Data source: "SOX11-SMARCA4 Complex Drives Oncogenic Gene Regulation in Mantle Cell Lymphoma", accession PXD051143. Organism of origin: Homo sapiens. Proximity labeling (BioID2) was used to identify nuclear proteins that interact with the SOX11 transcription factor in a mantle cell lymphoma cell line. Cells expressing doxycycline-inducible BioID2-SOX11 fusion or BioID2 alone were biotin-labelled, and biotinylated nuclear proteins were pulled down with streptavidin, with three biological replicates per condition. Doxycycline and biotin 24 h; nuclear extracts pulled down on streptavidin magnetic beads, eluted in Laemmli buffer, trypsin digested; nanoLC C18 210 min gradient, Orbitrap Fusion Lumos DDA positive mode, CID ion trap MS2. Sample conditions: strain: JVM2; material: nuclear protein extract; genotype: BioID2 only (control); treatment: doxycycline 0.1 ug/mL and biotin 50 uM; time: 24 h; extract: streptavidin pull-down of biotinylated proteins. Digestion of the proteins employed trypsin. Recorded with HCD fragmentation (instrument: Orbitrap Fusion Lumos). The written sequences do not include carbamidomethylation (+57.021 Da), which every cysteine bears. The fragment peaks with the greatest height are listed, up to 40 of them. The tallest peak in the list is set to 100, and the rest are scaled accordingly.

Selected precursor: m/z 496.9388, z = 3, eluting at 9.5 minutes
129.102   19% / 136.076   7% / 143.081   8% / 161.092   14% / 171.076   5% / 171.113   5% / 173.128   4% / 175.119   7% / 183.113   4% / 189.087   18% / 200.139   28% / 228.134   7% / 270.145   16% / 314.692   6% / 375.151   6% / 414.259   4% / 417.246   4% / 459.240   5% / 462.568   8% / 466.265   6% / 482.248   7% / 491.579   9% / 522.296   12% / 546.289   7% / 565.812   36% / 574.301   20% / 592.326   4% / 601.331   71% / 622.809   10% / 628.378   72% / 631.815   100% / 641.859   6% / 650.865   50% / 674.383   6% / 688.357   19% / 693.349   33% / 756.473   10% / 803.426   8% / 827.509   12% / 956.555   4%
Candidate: STVASSEAKPAATIR
Match confidence: high, 99%
Lower-ranked matches: none
Modifications: none
Precursor error: +0.1 ppm
Bonds covered: 9 of 14
Organism: Homo sapiens
Observed mass: 1487.795 Da
Marked peaks:
  628.378 y6
  601.331 y12(2+)
  650.865 y13(2+)
  565.812 y11(2+)
  200.139 int AK
  189.087 b2
  270.145 b3-18
  161.092 a2
  827.509 y8
  522.296 y10(2+)
  756.473 y7
  143.081 int AA
  175.119 y1
  641.859 y13-18(2+)
  375.151 int ASSE
  314.692 y6(2+)
  171.076 b2-18
  171.113 int VA
  592.326 y12-18(2+)
  956.555 y9
  414.259 y8(2+)